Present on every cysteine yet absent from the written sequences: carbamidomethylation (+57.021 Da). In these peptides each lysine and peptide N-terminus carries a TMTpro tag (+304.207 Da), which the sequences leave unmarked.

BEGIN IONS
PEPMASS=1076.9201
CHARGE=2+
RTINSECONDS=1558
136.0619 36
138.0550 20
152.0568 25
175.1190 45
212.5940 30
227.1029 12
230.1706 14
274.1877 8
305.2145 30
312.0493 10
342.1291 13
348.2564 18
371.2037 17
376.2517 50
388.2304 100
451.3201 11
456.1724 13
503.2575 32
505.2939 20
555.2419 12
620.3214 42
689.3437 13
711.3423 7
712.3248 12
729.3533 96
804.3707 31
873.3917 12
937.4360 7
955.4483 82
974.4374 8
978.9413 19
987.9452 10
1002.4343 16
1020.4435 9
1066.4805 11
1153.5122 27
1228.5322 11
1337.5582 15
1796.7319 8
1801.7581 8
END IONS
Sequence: AEDS(ph)DS(ph)EPEPEDNVR, 99%
Monoisotopic mass: 2151.8207 Da
Precursor mass error: +2.3 ppm
Share of listed intensity explained: 73%
Bonds covered: 9 of 14
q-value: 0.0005
Protein match: 5'-3' exoribonuclease 2 (Xrn2, Q9DBR1)
Location: 496-510
Protein's organism: Mus musculus
Measured neutral mass: 2151.826 Da
Ions assigned: 175.1190 = y1, 227.1029 = internal EP, 274.1877 = y2, 305.2145 = tag ion, 342.1291 = internal PED, 348.2564 = a1, 371.2037 = y3-NH3, 376.2517 = b1, 388.2304 = y3, 456.1724 = internal PEDN, 503.2575 = y4, 505.2939 = b2, 555.2419 = internal PEDNV, 620.3214 = b3, 689.3437 = b4-H3PO4, 711.3423 = y6-H2O, 712.3248 = y6-NH3, 729.3533 = y6, 804.3707 = b5-H3PO4, 937.4360 = y8-H2O, 955.4483 = y8, 1066.4805 = y9-H2O, 1153.5122 = y10-H3PO4

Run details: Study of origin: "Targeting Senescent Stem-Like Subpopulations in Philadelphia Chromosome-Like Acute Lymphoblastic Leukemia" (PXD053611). Species sampled: Mus musculus. Sample details: run type: fraction series; material: leukemia cells from xenograft; health: CRLF2-rearranged Ph-like B-cell acute lymphoblastic leukemia; treatment: ruxolitinib in vivo; extract: TiO2 phosphopeptide enrichment; mixed channels: ruxolitinib 0, 3, 7, 28, 56 days in two xenograft models; fraction: 10. The digestion used trypsin. Fragmentation was carried out by HCD, with Q Exactive HF as the instrument.